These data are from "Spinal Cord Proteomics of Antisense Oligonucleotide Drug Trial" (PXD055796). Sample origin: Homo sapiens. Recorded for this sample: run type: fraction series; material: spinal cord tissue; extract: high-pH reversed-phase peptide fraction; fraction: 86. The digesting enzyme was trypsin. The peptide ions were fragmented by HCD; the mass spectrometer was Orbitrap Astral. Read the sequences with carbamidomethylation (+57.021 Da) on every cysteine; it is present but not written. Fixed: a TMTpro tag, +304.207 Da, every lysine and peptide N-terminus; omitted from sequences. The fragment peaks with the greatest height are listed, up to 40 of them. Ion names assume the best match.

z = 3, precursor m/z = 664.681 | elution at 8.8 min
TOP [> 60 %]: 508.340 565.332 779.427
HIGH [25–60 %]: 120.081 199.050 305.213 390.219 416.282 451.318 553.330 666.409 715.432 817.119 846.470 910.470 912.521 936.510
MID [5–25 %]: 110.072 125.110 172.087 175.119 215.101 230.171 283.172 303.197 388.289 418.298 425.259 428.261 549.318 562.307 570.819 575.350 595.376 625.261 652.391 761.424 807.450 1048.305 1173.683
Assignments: 451.318 (y1 +K), 508.340 (y2 +G), 595.376 (y3 +S), 652.391 (y4 +G), 418.298 (b1 +I), 565.332 (b2 +M[Oxidation]), 779.427 (b4 +VD), 910.470 (b5 +M), 715.432 (b4-CH4SO), 846.470 (b5-CH4SO), 305.213 (intact tag)
Candidate: IM[Oxidation]VDMLDSDGSGK
Chance of being right: 99%
Formula: C71[13C]14H144N16[15N]4O29S2
Matched intensity: 41%
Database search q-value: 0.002
Protein: Calpain-2 catalytic subunit (CAPN2, P17655)
Location: 579-591
Species: Homo sapiens
Measured neutral mass: 1991.021 Da
Order not shown by the fragments: V3-D4, L6-D9